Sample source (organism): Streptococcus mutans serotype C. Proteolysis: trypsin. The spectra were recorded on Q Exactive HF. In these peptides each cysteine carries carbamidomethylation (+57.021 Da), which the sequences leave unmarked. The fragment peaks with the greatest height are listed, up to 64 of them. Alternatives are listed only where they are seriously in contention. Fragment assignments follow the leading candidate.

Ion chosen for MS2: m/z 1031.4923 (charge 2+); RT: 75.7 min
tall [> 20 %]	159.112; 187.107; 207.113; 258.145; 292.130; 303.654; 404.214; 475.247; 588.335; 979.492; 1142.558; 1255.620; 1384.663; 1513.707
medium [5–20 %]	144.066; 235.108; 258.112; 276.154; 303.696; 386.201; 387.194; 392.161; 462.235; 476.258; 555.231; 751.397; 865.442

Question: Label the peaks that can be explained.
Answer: 276.15 is y2, 404.21 is y3, 475.25 is y4, 588.34 is y5, 751.40 is y6, 865.44 is y7, 979.49 is y8, 1142.56 is y9, 1255.62 is y10, 1384.66 is y11, 1513.71 is y12, 187.11 is b2, 258.15 is b3, 386.20 is y3-H2O, 387.19 is y3-NH3, 159.11 is a2, 207.11 is int AY-CO, 235.11 is int AY, 292.13 is int YQ, 462.24 is int VAYQ

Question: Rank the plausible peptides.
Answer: SVAYQEELYNNYIAQEK
Confidence: 99%